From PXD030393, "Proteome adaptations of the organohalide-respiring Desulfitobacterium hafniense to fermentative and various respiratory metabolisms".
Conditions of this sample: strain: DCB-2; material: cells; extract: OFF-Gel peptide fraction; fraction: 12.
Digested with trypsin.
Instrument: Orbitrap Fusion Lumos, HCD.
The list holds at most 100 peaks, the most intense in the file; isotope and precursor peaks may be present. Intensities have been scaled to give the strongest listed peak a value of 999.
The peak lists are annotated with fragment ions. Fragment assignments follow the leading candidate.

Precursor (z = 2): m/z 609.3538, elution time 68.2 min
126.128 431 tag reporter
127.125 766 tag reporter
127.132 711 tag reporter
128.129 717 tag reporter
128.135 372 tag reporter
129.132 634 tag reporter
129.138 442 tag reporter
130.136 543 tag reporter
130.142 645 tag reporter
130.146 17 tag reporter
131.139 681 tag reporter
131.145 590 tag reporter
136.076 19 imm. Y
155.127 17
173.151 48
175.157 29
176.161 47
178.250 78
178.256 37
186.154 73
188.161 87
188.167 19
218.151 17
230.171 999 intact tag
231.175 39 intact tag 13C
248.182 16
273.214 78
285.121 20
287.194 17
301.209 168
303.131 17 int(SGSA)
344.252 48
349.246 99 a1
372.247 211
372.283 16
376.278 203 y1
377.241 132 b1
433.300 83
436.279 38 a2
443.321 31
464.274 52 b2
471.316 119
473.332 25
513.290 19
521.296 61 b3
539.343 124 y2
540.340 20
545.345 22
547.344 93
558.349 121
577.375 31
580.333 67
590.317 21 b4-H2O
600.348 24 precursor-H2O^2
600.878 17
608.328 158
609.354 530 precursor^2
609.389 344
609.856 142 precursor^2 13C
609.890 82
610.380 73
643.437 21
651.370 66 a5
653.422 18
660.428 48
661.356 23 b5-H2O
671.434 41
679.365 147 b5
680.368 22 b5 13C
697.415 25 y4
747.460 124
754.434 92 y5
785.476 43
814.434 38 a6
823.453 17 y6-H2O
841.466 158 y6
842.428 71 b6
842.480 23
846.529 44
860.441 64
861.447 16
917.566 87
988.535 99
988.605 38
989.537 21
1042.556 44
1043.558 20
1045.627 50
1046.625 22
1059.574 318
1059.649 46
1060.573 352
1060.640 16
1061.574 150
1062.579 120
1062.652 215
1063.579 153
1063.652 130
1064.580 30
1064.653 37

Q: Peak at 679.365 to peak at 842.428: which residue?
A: A gap of 163.063 fits tyrosine (Y), residue mass 163.063.

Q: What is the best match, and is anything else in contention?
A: (tmt)-FSGSAYK(tmt) - almost certain, 98%
Looks chimeric with: (tmt)-AAVSLNGK(tmt) (2+), giving 372.25 (b2), 433.30 (y2), 471.32 (b3), 547.34 (y3), 558.35 (b4), 660.43 (y4), 671.43 (b5), 747.46 (y5), 785.48 (b6), 846.53 (y6), 917.57 (y7)